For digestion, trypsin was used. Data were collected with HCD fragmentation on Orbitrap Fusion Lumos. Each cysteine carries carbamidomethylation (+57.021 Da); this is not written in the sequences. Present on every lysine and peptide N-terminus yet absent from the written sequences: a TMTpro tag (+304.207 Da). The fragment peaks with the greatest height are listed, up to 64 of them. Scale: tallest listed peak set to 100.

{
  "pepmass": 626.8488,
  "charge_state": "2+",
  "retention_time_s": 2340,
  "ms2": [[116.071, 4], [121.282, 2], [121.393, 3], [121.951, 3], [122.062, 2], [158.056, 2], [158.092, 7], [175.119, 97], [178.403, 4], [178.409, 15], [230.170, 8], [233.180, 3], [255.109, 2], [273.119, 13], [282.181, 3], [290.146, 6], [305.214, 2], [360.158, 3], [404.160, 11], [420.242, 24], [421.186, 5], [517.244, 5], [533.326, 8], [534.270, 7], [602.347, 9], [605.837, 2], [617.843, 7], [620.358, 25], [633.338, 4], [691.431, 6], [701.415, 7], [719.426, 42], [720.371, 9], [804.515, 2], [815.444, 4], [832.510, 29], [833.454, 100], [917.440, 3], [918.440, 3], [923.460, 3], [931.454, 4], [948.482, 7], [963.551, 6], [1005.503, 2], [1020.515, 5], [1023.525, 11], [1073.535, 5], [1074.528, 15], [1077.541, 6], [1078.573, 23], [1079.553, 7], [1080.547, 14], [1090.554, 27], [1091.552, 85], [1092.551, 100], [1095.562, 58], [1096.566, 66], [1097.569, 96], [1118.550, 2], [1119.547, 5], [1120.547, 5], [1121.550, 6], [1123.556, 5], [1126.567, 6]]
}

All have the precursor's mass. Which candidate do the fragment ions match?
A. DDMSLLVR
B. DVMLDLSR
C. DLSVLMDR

C

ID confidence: almost certain
Assigned peaks: y1-NH3 at 158.092; y1 at 175.119; y2-NH3 at 273.119; y2 at 290.146; cleaved tag at 305.214; internal-LMD at 360.158; y3-NH3 at 404.160; b1 at 420.242; y3 at 421.186; y4-NH3 at 517.244; b2 at 533.326; y4 at 534.270; b3-H2O at 602.347; p-H2O++ at 617.843; b3 at 620.358; y5 at 633.338; a4 at 691.431; b4-H2O at 701.415; b4 at 719.426; y6 at 720.371; a5 at 804.515; y7-H2O at 815.444; b5 at 832.510; y7 at 833.454; b6 at 963.551; b7 at 1078.573